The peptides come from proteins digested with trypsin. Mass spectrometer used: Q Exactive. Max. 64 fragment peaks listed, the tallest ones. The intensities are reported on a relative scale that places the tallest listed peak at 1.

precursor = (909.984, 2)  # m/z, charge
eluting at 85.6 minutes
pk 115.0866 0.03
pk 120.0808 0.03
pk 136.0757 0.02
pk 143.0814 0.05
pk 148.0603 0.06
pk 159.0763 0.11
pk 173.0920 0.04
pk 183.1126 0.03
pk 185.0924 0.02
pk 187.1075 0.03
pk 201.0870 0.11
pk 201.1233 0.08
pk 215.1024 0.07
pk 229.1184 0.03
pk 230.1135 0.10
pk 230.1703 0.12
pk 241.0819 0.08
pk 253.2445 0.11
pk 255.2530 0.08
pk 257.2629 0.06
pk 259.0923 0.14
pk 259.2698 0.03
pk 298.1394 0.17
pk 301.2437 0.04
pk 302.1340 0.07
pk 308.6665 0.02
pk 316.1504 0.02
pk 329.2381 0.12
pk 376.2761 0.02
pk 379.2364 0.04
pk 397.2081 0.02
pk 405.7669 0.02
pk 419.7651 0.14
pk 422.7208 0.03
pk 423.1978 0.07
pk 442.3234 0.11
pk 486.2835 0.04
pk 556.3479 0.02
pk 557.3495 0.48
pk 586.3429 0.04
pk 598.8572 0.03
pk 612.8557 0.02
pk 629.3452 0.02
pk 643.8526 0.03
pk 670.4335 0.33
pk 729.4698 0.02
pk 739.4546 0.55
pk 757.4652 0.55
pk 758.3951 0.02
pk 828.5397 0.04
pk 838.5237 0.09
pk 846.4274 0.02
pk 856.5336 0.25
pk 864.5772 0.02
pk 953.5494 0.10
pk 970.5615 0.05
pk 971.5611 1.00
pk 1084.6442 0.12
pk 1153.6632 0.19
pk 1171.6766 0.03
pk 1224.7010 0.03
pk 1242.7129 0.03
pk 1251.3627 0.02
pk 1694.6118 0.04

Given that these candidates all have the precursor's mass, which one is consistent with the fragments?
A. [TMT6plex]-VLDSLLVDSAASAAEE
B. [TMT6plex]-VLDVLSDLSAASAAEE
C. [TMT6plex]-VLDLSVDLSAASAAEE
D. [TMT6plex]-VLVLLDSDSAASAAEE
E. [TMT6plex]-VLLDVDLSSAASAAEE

The peptide is [TMT6plex]-VLDLSVDLSAASAAEE (C). Series b and y, matched ions: 8 for A, 9 for B, 11 for C, 6 for D and 7 for E.

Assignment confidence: high
Annotated peaks: internal AA-CO at 115.0866 | internal AA at 143.0814 | y1 at 148.0603 | internal SA at 159.0763 | internal AE-CO at 173.0920 | internal LS-H2O at 183.1126 | internal SV at 187.1075 | internal AE at 201.0870 | internal LS at 201.1233 | internal VD at 215.1024 | internal LD at 229.1184 | internal SAA at 230.1135 | intact tag at 230.1703 | y2-H2O at 259.0923 | internal DLS-H2O at 298.1394 | a1 at 301.2437 | internal SVD at 302.1340 | internal DLS at 316.1504 | b1 at 329.2381 | b2 at 442.3234 | b3 at 557.3495 | b4 at 670.4335 | a5 at 729.4698 | b5-H2O at 739.4546 | b5 at 757.4652 | a6 at 828.5397 | b6-H2O at 838.5237 | b6 at 856.5336 | b7-H2O at 953.5494 | b7 at 971.5611 | b8 at 1084.6442 | b9-H2O at 1153.6632 | b9 at 1171.6766 | b10-H2O at 1224.7010 | b10 at 1242.7129